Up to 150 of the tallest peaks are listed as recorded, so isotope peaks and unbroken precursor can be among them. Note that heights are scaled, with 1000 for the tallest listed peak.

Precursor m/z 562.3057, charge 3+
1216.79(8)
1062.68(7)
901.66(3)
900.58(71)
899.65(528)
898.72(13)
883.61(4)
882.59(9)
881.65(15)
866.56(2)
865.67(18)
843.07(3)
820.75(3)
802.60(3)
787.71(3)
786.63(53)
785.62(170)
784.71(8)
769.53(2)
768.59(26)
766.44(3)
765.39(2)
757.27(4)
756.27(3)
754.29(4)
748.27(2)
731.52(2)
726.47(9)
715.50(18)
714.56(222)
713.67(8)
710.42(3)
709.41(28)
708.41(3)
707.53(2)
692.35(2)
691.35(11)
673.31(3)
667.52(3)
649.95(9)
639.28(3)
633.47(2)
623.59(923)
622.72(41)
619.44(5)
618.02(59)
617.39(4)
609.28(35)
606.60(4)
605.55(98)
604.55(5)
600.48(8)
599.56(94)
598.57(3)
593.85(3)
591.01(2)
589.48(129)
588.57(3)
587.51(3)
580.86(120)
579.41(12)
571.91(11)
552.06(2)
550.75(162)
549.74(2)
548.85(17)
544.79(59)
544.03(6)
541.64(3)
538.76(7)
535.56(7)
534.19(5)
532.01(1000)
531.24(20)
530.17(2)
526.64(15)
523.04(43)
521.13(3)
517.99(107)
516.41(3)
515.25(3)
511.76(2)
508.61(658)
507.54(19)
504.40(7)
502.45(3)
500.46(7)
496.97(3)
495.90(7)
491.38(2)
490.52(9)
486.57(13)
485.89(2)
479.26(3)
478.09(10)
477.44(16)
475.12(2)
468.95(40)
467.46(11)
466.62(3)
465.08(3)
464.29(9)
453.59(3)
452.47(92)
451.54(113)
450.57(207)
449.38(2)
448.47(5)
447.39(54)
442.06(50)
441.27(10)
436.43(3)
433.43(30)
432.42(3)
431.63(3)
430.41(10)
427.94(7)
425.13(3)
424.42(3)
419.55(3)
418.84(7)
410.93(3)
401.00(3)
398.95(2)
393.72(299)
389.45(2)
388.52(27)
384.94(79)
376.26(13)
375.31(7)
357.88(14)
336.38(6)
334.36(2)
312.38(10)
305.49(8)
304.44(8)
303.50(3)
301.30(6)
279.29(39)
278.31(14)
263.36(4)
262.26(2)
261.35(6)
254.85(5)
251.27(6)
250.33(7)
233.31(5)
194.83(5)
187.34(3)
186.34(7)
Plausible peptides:
1. [TMTpro]-AVNYMYMGK[TMTpro]	high, 95%
Theoretical neutral mass: 1683.8974 Da
Precursor mass error: -1.2 ppm
Explained intensity: 18%
Backbone bonds with an ion: 2 of 8
Protein: Prostaglandin reductase 3 (PTGR3, Q8N4Q0)
Protein positions: 352-360
Taxon: Homo sapiens
Precursor neutral mass: 1683.895 Da
Explained peaks: a2 447.39, y2 508.61, b3 or b7++ 589.48, b8++ 618.02, y4-NH3 785.62, y4-NH3 isotope 786.63

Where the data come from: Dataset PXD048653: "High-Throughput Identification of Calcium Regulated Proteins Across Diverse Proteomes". This sample is of Homo sapiens origin. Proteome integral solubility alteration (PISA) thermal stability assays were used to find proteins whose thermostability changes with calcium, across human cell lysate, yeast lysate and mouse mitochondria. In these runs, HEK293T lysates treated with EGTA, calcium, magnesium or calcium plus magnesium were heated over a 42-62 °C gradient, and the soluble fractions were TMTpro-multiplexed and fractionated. Conditions of this sample: strain: HEK293T; material: cell lysate, soluble fraction after heating; treatment: thermal gradient 42-62 °C (PISA). Proteins were cut into peptides with trypsin. Fragment spectra were generated by CID and measured on Orbitrap Eclipse. Fragment m/z values are accurate only to about 0.5.